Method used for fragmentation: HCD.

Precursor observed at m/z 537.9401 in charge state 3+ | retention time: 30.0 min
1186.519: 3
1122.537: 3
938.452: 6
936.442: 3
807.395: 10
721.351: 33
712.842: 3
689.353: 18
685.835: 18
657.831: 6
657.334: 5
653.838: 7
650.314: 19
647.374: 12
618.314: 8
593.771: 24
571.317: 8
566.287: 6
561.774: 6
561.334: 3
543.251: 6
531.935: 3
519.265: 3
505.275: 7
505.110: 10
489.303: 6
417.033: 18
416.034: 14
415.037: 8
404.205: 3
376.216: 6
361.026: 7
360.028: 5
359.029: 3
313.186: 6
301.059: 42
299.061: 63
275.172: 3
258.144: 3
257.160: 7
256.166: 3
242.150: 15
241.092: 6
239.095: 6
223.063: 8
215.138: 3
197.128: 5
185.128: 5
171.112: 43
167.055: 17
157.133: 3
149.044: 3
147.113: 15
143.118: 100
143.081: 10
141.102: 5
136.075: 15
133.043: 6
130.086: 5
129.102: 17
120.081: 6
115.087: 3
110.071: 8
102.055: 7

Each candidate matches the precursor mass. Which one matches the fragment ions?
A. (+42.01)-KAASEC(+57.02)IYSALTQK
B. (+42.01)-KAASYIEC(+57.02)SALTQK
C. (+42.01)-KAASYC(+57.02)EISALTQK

Answer: B
Matched b and y ions stand at 11 for A, 14 for B and 11 for C.

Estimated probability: 98%
Fragment annotation: 143.12 (a1+), 171.11 (b1+), 721.35 (y13++), 650.31 (y11++), 685.84 (y12++), 129.10 (y1-H2O+), 136.08 (imm. Y), 147.11 (y1+), 242.15 (b2+), 647.37 (y6+), 807.40 (y7+), 143.08 (int AA), 102.06 (imm. E), 257.16 (y2-H2O+), 376.22 (y3+), 489.30 (y4+), 133.04 (imm. C(cam)), 313.19 (b3+), 130.09 (y1-NH3+), 197.13 (int LT-H2O), 185.13 (int AL), 258.14 (y2-NH3+), 275.17 (y2+), 115.09 (int AA-CO), 157.13 (int AL-CO), 531.94 (precursor-H2O+++), 404.21 (y7++), 215.14 (int LT), 712.84 (y13-NH3++), 936.44 (y8+)